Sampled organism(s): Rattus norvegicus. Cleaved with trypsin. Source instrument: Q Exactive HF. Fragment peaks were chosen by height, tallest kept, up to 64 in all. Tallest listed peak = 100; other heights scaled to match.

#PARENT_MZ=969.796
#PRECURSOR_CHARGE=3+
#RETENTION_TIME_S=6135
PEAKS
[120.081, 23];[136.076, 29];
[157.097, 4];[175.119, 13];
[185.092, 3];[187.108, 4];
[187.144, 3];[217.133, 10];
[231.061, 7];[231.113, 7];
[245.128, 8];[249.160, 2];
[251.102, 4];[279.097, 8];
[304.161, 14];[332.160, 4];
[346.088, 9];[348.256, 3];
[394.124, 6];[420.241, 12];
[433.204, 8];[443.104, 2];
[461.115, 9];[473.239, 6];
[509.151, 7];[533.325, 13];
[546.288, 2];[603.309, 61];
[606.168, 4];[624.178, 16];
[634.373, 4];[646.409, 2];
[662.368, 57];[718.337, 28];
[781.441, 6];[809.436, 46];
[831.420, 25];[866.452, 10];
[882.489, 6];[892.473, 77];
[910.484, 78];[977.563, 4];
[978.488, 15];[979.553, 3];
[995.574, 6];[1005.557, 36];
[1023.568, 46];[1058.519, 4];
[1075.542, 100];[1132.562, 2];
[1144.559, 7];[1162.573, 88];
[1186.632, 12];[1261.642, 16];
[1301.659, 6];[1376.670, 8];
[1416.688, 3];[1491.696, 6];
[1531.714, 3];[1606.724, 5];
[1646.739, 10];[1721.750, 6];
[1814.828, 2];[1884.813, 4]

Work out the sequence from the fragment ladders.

The precursor appears at m/z 969.796 with charge 3+; its neutral mass is 2906.366 Da.

We read the y series from the C-terminus, starting from water plus a proton (19.018):
y1 175.119: +156.101 = R
y2 304.161: +129.042 = E
y3 433.204: +129.043 = E
y4 546.288: +113.084 = L/I
y5 603.309: +57.021 = G
y6 718.337: +115.028 = D
y7 831.420: +113.083 = L/I
y8 978.488: +147.068 = F
y9 1075.542: +97.054 = P
y10 1162.573: +87.031 = S
y11 1261.642: +99.069 = V
y12 1376.670: +115.028 = D
y13 1491.696: +115.026 = D
y14 1606.724: +115.028 = D
y15 1721.750: +115.026 = D
y16 1884.813: +163.063 = Y
Spacing between the final y ion and MH+: 1022.56 = a gap (residues unknown)

b series, N-terminal residue first, counted from a proton (1.007):
b1 420.241: +419.234 = D with the terminal +304.21
b2 533.325: +113.084 = L/I
b3 662.368: +129.043 = E
b4 809.436: +147.068 = F
b5 910.484: +101.048 = T
b6 1023.568: +113.084 = L/I
b7 1186.632: +163.064 = Y
b8 1301.659: +115.027 = D
b9 1416.688: +115.029 = D
b10 1531.714: +115.026 = D
b11 1646.739: +115.025 = D

The matching peptide is [TMTpro]-DLEFTIYDDDDVSPFLDGLEER; 2906.367 Da is its calculated mass. The steps do not tell L from I, so the letters chosen there are not shown by the ladders.

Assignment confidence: near certain
Peak identities: {"175.119": "y1 +R", "304.161": "y2 +E", "433.204": "y3 +E", "546.288": "y4 +L", "603.309": "y5 +G", "718.337": "y6 +D", "831.420": "y7 +L", "978.488": "y8 +F", "1075.542": "y9 +P", "1162.573": "y10 +S", "1261.642": "y11 +V", "1376.670": "y12 +D", "1491.696": "y13 +D", "1606.724": "y14 +D", "1721.750": "y15 +D", "1884.813": "y16 +Y", "420.241": "b1 +[TMTpro]-D", "533.325": "b2 +L", "662.368": "b3 +E", "809.436": "b4 +F", "910.484": "b5 +T", "1023.568": "b6 +I", "1186.632": "b7 +Y", "1301.659": "b8 +D", "1416.688": "b9 +D", "1531.714": "b10 +D", "1646.739": "b11 +D", "1058.519": "y9-NH3", "1144.559": "y10-H2O", "892.473": "b5-H2O", "1005.557": "b6-H2O", "1814.828": "b13-H2O", "634.373": "a3", "781.441": "a4", "882.489": "a5", "995.574": "a6", "157.097": "int. SP-CO", "185.092": "int. SP", "187.108": "int. VS", "217.133": "int. PF-CO", "231.061": "int. DD", "245.128": "int. PF", "251.102": "int. YD-CO", "279.097": "int. YD", "332.160": "int. SPF", "346.088": "int. DDD", "394.124": "int. YDD", "461.115": "int. DDDD", "473.239": "int. PFLD", "509.151": "int. YDDD", "120.081": "immonium F", "136.076": "immonium Y"}